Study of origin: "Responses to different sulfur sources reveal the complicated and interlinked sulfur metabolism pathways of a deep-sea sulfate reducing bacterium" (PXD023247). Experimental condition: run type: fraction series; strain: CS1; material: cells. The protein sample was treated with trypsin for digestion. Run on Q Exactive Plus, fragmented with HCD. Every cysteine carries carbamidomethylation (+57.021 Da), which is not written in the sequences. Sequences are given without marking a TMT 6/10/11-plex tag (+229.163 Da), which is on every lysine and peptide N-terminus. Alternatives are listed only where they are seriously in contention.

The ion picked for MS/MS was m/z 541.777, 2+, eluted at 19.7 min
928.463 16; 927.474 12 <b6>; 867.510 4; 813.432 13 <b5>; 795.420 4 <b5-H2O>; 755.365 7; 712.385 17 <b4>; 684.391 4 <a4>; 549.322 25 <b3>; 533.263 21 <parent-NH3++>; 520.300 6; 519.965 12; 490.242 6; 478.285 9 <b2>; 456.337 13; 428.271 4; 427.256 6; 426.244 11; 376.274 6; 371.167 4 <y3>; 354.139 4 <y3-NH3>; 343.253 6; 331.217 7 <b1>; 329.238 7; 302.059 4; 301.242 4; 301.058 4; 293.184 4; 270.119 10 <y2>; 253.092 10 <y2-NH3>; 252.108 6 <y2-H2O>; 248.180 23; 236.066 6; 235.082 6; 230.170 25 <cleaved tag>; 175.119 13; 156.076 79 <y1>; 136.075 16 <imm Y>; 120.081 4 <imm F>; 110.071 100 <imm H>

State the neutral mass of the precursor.
(m/z − 1.00728) × 2 = 1081.539 Da.

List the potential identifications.
TFAYTNH 0.99

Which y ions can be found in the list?
y1, y2 and y3.

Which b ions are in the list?
b1, b2, b3, b4, b5 and b6.

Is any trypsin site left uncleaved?
None were missed.